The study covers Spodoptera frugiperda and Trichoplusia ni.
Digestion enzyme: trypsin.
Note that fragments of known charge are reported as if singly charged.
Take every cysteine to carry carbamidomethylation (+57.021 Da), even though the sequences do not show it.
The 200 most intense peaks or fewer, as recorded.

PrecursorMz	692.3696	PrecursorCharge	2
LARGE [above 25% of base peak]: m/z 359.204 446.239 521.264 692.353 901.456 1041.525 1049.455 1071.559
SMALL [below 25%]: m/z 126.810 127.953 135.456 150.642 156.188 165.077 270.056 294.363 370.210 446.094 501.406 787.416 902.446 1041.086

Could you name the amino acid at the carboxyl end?
Arginine (R).

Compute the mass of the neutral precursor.
1382.725 Da, where the mass equals 2 times (m/z − 1.00728).

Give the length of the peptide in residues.
13 residues in total.

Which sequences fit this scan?
1) LAQGINNNLSPSR, probability 99%

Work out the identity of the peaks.
359.204: y_3; 446.239: y_4; 787.416: y_7; 901.456: y_8; 1071.559: y_10; 370.210: b_4

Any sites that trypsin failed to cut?
There are none.

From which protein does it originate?
LOW QUALITY PROTEIN: protein expanded (LOC118264912, A0A9R0CY78, Spodoptera frugiperda), residues 899 to 911; it is shared, with other genes numbering 1.

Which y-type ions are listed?
y3, y4, y7, y8 and y10.